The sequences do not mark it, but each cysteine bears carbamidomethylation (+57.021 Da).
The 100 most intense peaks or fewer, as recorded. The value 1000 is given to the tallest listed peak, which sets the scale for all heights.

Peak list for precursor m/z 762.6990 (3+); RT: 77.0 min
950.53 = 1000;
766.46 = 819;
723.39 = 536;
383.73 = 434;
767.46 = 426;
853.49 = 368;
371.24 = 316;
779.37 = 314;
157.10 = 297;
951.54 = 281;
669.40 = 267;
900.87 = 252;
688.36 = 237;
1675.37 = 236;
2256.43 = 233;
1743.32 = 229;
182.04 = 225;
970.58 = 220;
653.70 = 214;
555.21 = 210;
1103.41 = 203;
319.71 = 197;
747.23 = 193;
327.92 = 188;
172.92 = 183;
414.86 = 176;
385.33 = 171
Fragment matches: y3 +PVR at 371.24 | y6 +GLQ at 669.40 | y7 +P at 766.46 | y7^2 at 383.73 | y8 +S at 853.49 | y9 +P at 950.53 | y7 13C at 767.46 | y9 13C at 951.54
Suggested sequence: AAFEWNEEGAGSSPSPGLQPVR (60%); anything else (40%)

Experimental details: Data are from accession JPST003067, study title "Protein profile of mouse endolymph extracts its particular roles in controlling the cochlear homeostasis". This sample is of Mus musculus origin. The study profiles the proteins of mouse cochlear endolymph and perilymph to infer their roles in cochlear homeostasis. Fluid from C57BL/6J mice was analysed by LC-MS/MS. Experimental condition: strain: C57BL/6J. The digesting enzyme was trypsin. Acquired on Q Exactive.